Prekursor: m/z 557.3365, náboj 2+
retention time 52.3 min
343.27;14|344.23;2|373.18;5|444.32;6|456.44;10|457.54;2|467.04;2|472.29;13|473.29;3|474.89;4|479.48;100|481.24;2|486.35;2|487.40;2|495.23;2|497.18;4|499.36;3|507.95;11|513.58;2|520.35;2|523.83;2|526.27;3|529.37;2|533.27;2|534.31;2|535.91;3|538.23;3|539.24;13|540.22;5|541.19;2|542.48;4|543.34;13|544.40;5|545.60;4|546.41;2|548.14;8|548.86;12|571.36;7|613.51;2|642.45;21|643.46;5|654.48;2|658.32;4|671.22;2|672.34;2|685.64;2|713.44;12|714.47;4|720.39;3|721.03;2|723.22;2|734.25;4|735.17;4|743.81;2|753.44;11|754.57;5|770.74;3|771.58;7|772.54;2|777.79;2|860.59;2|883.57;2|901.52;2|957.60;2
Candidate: VGPFAVSIPVK 0.99
Matched intensity: 69% | Cleavages seen: 8 of 10 | Measured neutral mass: 1112.658 Da | Order not shown by the fragments: P9-K11
Labelled peaks:
y3: 343.27
a4: 373.18
a5: 444.32
y4: 456.44
y4 isotope: 457.54
b5: 472.29
b5 isotope: 473.29
y9(2+): 479.48
y10(2+): 507.95
y5: 543.34
y5 isotope: 544.40
precursor-H2O(2+): 548.14
b6: 571.36
y6: 642.45
y6 isotope: 643.46
b7: 658.32
y7: 713.44
y7 isotope: 714.47
b8-H2O: 753.44
b8-H2O isotope: 754.57
b8: 771.58
b8 isotope: 772.54
y8: 860.59
y9: 957.60

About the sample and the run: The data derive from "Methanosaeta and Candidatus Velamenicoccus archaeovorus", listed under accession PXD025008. Digestion of the proteins employed trypsin. Acquisition details: instrument LTQ Orbitrap Velos, fragmentation CID. MS2 resolution: low (0.5 m/z tolerance).